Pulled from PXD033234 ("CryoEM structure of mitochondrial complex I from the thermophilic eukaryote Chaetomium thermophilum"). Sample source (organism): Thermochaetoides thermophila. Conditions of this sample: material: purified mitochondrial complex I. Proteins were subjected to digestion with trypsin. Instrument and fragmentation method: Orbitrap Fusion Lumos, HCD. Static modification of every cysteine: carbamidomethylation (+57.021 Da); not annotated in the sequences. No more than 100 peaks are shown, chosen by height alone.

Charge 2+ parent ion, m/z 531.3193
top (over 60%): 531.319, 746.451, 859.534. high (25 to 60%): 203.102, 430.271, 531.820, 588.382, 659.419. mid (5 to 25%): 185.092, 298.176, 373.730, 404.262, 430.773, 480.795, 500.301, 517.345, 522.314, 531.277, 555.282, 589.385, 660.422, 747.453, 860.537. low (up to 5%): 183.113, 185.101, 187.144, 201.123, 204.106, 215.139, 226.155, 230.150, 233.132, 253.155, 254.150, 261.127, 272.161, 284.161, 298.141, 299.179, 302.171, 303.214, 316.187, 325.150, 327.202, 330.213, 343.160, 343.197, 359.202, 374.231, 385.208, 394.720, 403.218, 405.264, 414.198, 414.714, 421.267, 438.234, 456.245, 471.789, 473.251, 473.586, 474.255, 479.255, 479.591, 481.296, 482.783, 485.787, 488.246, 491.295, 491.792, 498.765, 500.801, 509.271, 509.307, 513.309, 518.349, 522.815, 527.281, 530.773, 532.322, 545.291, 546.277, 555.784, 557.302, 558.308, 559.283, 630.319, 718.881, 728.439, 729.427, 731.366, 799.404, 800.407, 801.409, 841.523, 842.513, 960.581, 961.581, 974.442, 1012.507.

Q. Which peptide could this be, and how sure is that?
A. TTLSAAITKR
Estimated confidence: 0.99

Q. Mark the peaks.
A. 303.214: y2 | 404.262: y3 | 517.345: y4 | 588.382: y5 | 659.419: y6 | 330.213: y6^2 | 746.451: y7 | 373.730: y7^2 | 859.534: y8 | 430.271: y8^2 | 960.581: y9 | 480.795: y9^2 | 203.102: b2 | 316.187: b3 | 403.218: b4 | 545.291: b6 | 728.439: y7-H2O | 729.427: y7-NH3 | 841.523: y8-H2O | 842.513: y8-NH3 | 421.267: y8-H2O^2 | 471.789: y9-H2O^2 | 185.092: b2-H2O | 298.176: b3-H2O | 385.208: b4-H2O | 456.245: b5-H2O | 527.281: b6-H2O | 522.314: prec-H2O^2 | 531.319: prec^2 | 183.113: LS-H2O internal | 187.144: TL-CO internal | 201.123: LS internal | 215.139: TL internal | 230.150: TK internal | 254.150: LSA-H2O internal | 272.161: LSA internal | 284.161: TLS-H2O internal | 302.171: TLS internal | 343.197: LSAA internal | 204.106: b2 13C | 299.179: b3-H2O 13C | 374.231: y7^2 13C | 405.264: y3 13C | 430.773: y8^2 13C | 481.296: y9^2 13C | 518.349: y4 13C | 522.815: prec-H2O^2 13C | 531.820: prec^2 13C | 532.322: prec^2 13C2 | 589.385: y5 13C | 660.422: y6 13C | 747.453: y7 13C | 860.537: y8 13C | 961.581: y9 13C

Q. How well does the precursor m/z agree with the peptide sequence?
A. The mass error is 0.0 ppm, as the calculated m/z is 531.3193.